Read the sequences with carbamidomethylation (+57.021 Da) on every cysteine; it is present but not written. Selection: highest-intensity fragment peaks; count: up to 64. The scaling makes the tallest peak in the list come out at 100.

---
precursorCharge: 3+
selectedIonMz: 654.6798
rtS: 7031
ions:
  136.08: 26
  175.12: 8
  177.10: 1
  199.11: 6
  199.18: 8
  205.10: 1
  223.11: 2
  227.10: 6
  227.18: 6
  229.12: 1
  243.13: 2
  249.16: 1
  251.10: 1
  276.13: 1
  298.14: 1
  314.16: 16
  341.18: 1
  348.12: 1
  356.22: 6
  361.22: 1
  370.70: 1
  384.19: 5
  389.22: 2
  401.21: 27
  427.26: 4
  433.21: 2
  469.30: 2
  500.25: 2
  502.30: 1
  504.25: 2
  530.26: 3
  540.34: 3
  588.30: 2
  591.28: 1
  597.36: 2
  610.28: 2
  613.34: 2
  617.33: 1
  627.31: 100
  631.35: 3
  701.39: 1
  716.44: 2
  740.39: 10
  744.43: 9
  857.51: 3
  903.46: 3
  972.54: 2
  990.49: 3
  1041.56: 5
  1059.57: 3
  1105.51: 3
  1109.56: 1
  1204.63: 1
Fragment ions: y1 175.12, y3 401.21, y4 530.26, y5 627.31, y5++ 314.16, y6 740.39, y6++ 370.70, y7 903.46, y8 990.49, y9 1105.51, b2 227.18, b3 356.22, b4 469.30, b5 540.34, b6 597.36, b7 744.43, b8 857.51, b9 972.54, b10 1059.57, y3-NH3 384.19, y5-NH3 610.28, b10-H2O 1041.56, b11-H2O 1204.63, a2 199.18, a7 716.44, internal GF-CO 177.10, internal PE-CO 199.11, internal GF 205.10, internal SY-CO 223.11, internal PE 227.10, internal LD 229.12, internal LE 243.13, internal SY 251.10, internal AGF 276.13, internal LAGF 389.22, internal LELA 427.26, internal GFLD 433.21, immonium Y 136.08
Sequences that fit: {"ILELAGFLDSYIPEPER": "99%"}
Modified residues: none
Chemical formula: C91H140N20O28
Calculated mass: 1961.0146 Da
Share of listed intensity explained: 93%
Protein match: Elongation factor Tu (tufA, P0A6N3)
Location: 189-205
Taxon: Escherichia coli
Neutral mass: 1961.018 Da
Stretches of unproven order: P15-E16

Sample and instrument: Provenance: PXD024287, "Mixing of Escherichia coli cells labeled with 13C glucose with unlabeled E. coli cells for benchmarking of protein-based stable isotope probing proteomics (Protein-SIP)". The sample comes from Escherichia coli. Sample details: strain: K-12; material: cell pellet; medium: M9 minimal medium with glucose. Digestion enzyme: trypsin. Acquisition details: instrument Q Exactive Plus, fragmentation HCD.